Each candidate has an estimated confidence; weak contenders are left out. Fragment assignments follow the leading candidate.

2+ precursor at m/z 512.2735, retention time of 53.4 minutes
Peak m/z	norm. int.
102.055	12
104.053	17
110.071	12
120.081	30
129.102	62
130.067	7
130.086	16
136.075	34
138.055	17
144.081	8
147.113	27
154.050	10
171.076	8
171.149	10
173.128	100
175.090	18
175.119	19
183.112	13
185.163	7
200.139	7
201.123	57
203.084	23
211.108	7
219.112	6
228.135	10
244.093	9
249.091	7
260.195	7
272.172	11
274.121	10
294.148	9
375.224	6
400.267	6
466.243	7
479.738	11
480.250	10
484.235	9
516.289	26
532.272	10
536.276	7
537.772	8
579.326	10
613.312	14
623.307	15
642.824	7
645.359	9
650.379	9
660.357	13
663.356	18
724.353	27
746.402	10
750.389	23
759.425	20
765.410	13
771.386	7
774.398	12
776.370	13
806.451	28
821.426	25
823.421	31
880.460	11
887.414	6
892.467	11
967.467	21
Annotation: 147.113 -> y1, 294.148 -> y2, 536.276 -> y4, 623.307 -> y5, 724.353 -> y6, 823.421 -> y7, 201.123 -> b2, 129.102 -> y1-H2O, 130.086 -> y1-NH3, 660.357 -> y6-CH4SO, 759.425 -> y7-CH4SO, 183.112 -> b2-H2O, 173.128 -> a2, 102.055 -> Imm-E, 104.053 -> Imm-M
Peptide matches:
  SIVTSLEM[+15.9949]K (0.99)
Calculated monoisotopic mass: 1022.5318 Da
Share of listed intensity explained: 41%
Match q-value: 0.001
Neutral mass: 1022.532 Da
Stretches of unproven order: S1-I2, L6-E7
Probably mixed in: MAASFGGGIGR (2+), giving 175.119 -> y1, 203.084 -> b2, 274.121 -> b3, 516.289 -> y6, 663.356 -> y7, 750.389 -> y8, 821.426 -> y9, 892.467 -> y10

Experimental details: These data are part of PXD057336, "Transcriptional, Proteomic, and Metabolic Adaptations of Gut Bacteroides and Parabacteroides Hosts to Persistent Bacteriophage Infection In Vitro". The peptides come from proteins digested with trypsin. Precursors were fragmented using HCD; instrument: Orbitrap Exploris 480.